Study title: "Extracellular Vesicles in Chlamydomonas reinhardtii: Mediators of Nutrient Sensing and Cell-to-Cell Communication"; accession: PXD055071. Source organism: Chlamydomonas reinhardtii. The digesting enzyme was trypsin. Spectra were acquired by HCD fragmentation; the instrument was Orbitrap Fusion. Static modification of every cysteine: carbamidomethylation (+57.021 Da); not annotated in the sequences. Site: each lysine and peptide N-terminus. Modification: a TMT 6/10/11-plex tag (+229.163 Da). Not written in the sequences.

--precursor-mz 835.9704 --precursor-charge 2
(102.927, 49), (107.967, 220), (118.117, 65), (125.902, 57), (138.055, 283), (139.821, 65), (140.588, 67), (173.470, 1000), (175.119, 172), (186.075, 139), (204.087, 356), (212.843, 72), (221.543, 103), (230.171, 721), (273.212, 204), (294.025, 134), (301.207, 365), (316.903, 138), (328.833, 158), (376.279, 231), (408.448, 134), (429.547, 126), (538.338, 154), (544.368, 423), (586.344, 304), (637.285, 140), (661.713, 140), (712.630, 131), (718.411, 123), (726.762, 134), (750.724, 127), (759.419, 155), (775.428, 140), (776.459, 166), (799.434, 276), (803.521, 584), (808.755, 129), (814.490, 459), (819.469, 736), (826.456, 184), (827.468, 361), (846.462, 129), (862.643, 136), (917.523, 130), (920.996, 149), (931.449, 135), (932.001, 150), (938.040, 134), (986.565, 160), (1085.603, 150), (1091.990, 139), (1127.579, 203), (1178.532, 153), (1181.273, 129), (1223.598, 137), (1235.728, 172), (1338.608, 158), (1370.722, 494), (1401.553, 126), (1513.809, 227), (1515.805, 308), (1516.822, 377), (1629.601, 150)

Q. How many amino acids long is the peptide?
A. Number of residues: 13.

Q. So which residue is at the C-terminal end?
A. That is lysine (K).

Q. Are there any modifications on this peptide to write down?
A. None to report.

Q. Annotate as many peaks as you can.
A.
376.28 y1 +K
544.37 y3 +PA
775.43 y5 +CA
846.46 y6 +A
917.52 y7 +A
1085.60 y9 +PA
1370.72 y12 +PTS
301.21 b1 +A
586.34 b4 +PTS
1127.58 b10
273.21 a1
827.47 parent-NH3(2+)
230.17 intact tag

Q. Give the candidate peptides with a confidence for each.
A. APTSPAAACAPAK [0.99]